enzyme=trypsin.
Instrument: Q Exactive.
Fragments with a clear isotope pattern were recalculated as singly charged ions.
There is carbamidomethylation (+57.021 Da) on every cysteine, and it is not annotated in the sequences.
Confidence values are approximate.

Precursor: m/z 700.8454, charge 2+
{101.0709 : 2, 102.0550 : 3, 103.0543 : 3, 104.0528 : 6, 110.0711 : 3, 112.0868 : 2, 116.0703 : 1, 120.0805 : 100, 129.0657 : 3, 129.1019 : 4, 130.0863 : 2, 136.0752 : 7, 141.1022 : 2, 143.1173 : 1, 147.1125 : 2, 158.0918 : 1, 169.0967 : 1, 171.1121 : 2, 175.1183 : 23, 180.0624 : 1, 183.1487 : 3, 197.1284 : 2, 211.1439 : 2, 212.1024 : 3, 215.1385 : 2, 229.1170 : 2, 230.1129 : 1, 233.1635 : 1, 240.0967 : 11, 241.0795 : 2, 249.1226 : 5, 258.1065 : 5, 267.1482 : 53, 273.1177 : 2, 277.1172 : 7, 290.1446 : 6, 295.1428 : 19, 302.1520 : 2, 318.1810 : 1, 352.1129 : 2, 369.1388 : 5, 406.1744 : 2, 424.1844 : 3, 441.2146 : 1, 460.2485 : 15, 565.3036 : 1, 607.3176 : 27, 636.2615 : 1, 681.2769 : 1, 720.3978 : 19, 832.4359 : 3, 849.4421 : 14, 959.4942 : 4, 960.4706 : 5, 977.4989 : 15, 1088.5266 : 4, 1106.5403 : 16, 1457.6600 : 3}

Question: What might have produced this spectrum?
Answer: FFEQEIFGLDR
ID confidence: confident

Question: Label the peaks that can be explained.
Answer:
y(1) +R: 175.1183
y(2) +D: 290.1446
y(4) +GL: 460.2485
y(5) +F: 607.3176
y(6) +I: 720.3978
y(7) +E: 849.4421
y(8) +Q: 977.4989
y(9) +E: 1106.5403
b(2) +FF: 295.1428
b(3) +E: 424.1844
y(1)-NH3: 158.0918
y(2)-NH3: 273.1177
y(8)-H2O: 959.4942
y(8)-NH3: 960.4706
y(9)-H2O: 1088.5266
b(3)-H2O: 406.1744
a(2): 267.1482
int. GL-CO: 143.1173
int. GL: 171.1121
int. LD: 229.1170
int. EQ-CO: 230.1129
int. EQ-H2O: 240.0967
int. FE-CO: 249.1226
int. EQ: 258.1065
int. FE: 277.1172
int. IFG: 318.1810
Imm-Q: 101.0709
Imm-E: 102.0550
Imm-R-NH3: 112.0868
Imm-F: 120.0805

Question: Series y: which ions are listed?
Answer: y1, y2, y4, y5, y6, y7, y8 and y9.

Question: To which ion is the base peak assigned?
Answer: m/z 120.0805, ion Imm-F, the immonium ion of phenylalanine.

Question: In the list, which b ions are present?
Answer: b2 and b3.